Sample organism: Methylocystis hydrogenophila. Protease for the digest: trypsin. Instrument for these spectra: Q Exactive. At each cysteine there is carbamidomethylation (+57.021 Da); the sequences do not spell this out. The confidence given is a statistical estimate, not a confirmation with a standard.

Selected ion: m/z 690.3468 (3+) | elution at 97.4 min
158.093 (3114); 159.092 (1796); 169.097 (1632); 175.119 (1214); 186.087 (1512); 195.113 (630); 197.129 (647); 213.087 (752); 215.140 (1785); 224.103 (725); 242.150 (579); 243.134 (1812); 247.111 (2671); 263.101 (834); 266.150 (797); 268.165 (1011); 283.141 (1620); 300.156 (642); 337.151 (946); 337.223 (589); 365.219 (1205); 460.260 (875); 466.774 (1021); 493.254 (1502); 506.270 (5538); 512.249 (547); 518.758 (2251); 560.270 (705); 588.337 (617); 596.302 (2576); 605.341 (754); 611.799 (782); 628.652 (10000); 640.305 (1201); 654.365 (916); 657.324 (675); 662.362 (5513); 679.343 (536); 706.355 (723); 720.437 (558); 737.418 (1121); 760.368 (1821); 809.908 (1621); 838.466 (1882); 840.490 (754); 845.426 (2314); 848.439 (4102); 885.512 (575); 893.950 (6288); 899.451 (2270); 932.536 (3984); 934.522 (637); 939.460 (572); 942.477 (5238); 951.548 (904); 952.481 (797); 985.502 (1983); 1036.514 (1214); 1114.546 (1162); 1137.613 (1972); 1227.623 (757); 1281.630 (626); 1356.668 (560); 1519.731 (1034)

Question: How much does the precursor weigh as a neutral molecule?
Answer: Neutral mass = 3 × (m/z − 1.00728) = 2068.019 Da.

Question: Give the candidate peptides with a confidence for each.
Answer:
- NAPPAVYELEHWGVPFSR, probability 99%

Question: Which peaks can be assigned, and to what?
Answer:
158.09	a2
159.09	imm W
169.10	int(AP)
175.12	y1
186.09	b2
195.11	int(PP)
197.13	int(VP)
215.14	int(EL-CO)
243.13	int(EL)
266.15	int(APP)
268.17	int(PAV)
283.14	b3
365.22	int(PPAV)
493.25	y8(2+)
506.27	y4
560.27	int(PAVYE)
596.30	y15(3+)
605.34	y5
628.65	y16(3+)
657.32	int(PPAVYE)
662.36	y6
760.37	y12(2+)
809.91	y13(2+)
845.43	y14(2+)
848.44	y7
893.95	y15(2+)
942.48	y16(2+)
985.50	y8
1114.55	y9
1227.62	y10
1356.67	y11
1519.73	y12